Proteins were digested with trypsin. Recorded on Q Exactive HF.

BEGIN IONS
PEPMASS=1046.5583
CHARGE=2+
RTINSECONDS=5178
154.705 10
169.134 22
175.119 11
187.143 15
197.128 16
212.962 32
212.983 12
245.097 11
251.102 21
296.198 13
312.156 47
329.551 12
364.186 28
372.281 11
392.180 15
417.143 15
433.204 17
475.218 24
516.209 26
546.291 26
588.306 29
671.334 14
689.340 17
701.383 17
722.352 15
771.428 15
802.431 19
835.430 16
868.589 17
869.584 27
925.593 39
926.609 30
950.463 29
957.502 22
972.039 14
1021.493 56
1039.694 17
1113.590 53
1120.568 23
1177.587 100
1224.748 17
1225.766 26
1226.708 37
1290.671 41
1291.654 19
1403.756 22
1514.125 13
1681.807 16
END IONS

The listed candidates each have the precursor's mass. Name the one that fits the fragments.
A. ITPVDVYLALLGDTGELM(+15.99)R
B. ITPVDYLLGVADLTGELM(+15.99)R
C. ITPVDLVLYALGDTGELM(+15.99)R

B, namely ITPVDYLLGVADLTGELM(+15.99)R. How many b and y ions does each candidate match? 3 for A, 11 for B and 2 for C.

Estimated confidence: confident
Ions assigned: y11 = 1177.59, y9 = 1021.49, y11-CH4SO = 1113.59, int. PVD = 312.16, y12 = 1290.67, int. PVDYL = 588.31, y8 = 950.46, int. PVDY = 475.22, y10 = 1120.57, y9-CH4SO = 957.50, y13 = 1403.76, b7 = 802.43, int. PVDYLL = 701.38, b6 = 689.34, b2-H2O = 197.13, y7 = 835.43, y6 = 722.35, a2 = 187.14, int. DYL = 392.18, b6-H2O = 671.33, y1 = 175.12